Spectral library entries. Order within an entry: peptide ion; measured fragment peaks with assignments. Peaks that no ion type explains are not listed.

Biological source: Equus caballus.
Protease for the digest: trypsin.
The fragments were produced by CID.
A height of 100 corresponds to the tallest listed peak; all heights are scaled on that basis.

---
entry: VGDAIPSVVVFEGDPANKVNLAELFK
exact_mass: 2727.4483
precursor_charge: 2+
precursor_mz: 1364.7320
mass: [70.065, 84.081, 272.123, 284.161, 343.162, 383.227, 411.236, 428.253, 456.249, 720.416, 721.391, 739.405, 834.480, 838.469, 937.543, 1045.086, 1084.591, 1137.108, 1137.618, 1193.650, 1218.148, 1229.173, 1291.670, 1315.201, 1343.790, 1356.229, 1367.671, 1385.696, 1515.828]
rel_int: [33, 60, 46, 25, 78, 18, 21, 52, 60, 21, 15, 55, 20, 29, 37, 28, 21, 48, 100, 37, 24, 21, 25, 19, 34, 16, 14, 24, 20]
label: ["immonium P", "immonium K-NH3", "b3", "int(PSV)", "b4", "int(PSVV)", "int(PANK)", "a5", "b5", "y6", "b8-H2O", "b8", "y7", "b9", "b10", "y19++", "b11", "y21++", "y21++ iso1", "y22++", "b24++", "y23++", "b25++", "y25++", "y12", "p-NH3++", "b14-H2O", "b14", "y14"]
Chance of being right: 99%